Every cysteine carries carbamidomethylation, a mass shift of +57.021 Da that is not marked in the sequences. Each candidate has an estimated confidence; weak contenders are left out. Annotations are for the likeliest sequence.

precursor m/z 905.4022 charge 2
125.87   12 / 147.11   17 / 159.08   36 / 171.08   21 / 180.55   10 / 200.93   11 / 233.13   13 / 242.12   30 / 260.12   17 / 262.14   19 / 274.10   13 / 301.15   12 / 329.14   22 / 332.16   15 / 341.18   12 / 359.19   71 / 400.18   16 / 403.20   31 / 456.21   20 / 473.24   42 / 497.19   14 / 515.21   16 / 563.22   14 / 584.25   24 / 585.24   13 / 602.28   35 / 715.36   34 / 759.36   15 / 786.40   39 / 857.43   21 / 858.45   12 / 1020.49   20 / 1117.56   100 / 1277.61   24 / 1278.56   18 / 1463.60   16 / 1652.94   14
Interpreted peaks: [(147.11, "y(1)+"), (159.08, "b(2)+"), (242.12, "b(3)-H2O+"), (260.12, "b(3)+"), (262.14, "y(2)+"), (274.10, "int SAD"), (329.14, "b(4)-H2O+"), (332.16, "int PYA"), (341.18, "y(3)-H2O+"), (359.19, "y(3)+"), (400.18, "b(5)-H2O+"), (403.20, "int PYAA"), (456.21, "y(4)-NH3+"), (473.24, "y(4)+"), (515.21, "b(6)-H2O+"), (585.24, "y(5)-NH3+"), (602.28, "y(5)+"), (715.36, "y(6)+"), (786.40, "y(7)+"), (857.43, "y(8)+"), (1020.49, "y(9)+"), (1117.56, "y(10)+"), (1277.61, "y(11)+")]
Proposed peptide: TGTSADCPYAAIENPDK (confidence 99%)
Modifications: only the fixed ones; Chemical formula: C75H116N20O30S; Monoisotopic mass: 1808.7887 Da; Backbone bonds with an ion: 13 of 16; Protein match: GMP synthase [glutamine-hydrolyzing] (guaA, Q04JQ8); Measured neutral mass: 1808.790 Da

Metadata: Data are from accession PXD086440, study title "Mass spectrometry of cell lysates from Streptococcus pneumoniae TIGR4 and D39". Organisms in this study: Streptococcus pneumoniae TIGR4 and Streptococcus pneumoniae D39. The digestion used trypsin. Source instrument: Q Exactive HF.